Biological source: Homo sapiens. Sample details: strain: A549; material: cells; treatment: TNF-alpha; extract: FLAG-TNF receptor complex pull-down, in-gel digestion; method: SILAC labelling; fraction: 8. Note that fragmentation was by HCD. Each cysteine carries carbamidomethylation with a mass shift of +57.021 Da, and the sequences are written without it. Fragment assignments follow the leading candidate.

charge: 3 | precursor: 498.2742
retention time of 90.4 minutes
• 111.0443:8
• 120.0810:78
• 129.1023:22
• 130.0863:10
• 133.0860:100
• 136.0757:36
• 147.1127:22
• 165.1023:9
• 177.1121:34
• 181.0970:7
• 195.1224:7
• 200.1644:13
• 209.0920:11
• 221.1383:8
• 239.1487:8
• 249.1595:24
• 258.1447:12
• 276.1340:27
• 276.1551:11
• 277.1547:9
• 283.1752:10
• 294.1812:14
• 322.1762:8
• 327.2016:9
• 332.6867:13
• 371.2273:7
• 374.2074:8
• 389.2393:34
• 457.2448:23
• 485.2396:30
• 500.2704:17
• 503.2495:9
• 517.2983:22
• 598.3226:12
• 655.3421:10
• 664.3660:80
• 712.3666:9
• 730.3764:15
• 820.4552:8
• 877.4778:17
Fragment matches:
m/z 120.0810: imm. F
m/z 129.1023: y1-H2O
m/z 130.0863: y1-NH3
m/z 136.0757: imm. Y
m/z 147.1127: y1
m/z 195.1224: y3²⁺
m/z 209.0920: b2-H2O
m/z 249.1595: int. IY-CO
m/z 258.1447: y2-H2O
m/z 276.1340: int. FQ
m/z 276.1551: y2
m/z 277.1547: int. IY
m/z 322.1762: b3-H2O
m/z 327.2016: int. LGGV
m/z 332.6867: y5²⁺
m/z 371.2273: y3-H2O
m/z 374.2074: int. PIY
m/z 389.2393: y3
m/z 485.2396: b4-H2O
m/z 500.2704: y4-NH3
m/z 503.2495: b4
m/z 517.2983: y4
m/z 598.3226: b5-H2O
m/z 655.3421: b6-H2O
m/z 664.3660: y5
m/z 712.3666: b7-H2O
m/z 730.3764: b7
m/z 820.4552: y7
m/z 877.4778: y8
Sequences that fit: {"EPIYLGGVFQLEK": "almost certain"}
Formula: C71H109N15O20
Calculated mass: 1491.7973 Da
Share of listed intensity explained: 71%
Bond coverage: 9 of 12
Precursor neutral mass: 1491.801 Da